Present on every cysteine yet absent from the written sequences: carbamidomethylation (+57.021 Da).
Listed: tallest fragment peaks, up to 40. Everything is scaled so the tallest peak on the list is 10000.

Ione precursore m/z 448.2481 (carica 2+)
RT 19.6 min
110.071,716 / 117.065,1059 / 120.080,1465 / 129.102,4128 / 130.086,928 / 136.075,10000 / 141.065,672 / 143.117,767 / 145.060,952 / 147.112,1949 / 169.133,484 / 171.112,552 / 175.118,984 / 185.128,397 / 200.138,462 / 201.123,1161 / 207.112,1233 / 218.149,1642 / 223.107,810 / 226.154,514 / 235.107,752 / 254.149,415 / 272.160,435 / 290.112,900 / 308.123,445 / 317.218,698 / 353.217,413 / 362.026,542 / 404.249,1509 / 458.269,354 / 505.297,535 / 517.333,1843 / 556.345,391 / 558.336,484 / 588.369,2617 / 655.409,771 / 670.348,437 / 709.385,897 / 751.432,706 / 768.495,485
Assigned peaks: 147.112 = y1+ +K, 218.149 = y2+ +A, 317.218 = y3+ +V, 404.249 = y4+ +S, 517.333 = y5+ +I, 588.369 = y6+ +A, 751.432 = y7+ +Y, 145.060 = b2+ +GS, 308.123 = b3+ +Y, 129.102 = y1-H2O+, 130.086 = y1-NH3+, 200.138 = y2-H2O+, 201.123 = y2-NH3+, 290.112 = b3-H2O+, 117.065 = a2+, 143.117 = int. VA-CO, 171.112 = int. VA, 185.128 = int. AI, 207.112 = int. YA-CO, 235.107 = int. YA, 254.149 = int. AIS-H2O, 272.160 = int. AIS, 136.075 = Y immonium
Peptide candidates:
1) GSYAISVAK	almost certain
PTMs: none
Theoretical neutral mass: 894.4811 Da
Mass error: +0.6 ppm
Cleavages seen: 7 of 8
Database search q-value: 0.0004
Neutral mass: 894.482 Da
Residues whose order the peaks leave open: G1-S2

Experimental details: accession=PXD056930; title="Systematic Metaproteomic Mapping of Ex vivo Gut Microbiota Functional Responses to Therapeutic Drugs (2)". The digest was prepared with trypsin. Mass spectrometer Orbitrap Exploris 480, fragmentation HCD.